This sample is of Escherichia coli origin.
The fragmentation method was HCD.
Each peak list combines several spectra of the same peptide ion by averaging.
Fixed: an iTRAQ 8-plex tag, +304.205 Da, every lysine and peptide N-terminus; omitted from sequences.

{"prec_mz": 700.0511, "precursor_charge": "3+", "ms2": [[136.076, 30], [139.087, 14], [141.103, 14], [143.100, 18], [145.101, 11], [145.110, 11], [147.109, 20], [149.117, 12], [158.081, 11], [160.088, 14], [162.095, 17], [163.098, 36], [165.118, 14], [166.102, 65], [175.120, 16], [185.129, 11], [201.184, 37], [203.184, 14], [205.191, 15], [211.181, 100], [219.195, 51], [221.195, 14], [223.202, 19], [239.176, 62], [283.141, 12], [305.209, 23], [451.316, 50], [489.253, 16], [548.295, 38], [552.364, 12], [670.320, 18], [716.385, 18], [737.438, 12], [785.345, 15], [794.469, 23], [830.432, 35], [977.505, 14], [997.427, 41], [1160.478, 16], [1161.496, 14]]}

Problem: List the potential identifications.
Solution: GGEPANFLDVGGGATK
Confidence in the match: 99%
Alternatives: none

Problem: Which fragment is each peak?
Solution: 283.141 int(PAN), 305.209 tag ion, 451.316 y(1), 548.295 b(3), 552.364 y(2), 716.385 b(5), 737.438 y(5), 794.469 y(6), 830.432 b(6), 977.505 b(7)

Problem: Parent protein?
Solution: Succinate--CoA ligase [ADP-forming] subunit beta (sucC, P0A836), residues 280 to 295.

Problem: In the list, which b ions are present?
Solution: b3, b5, b6 and b7.

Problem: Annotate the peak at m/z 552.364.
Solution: The ion y(2) accounts for m/z 552.364: the last 2 residues (TK), charge 1+.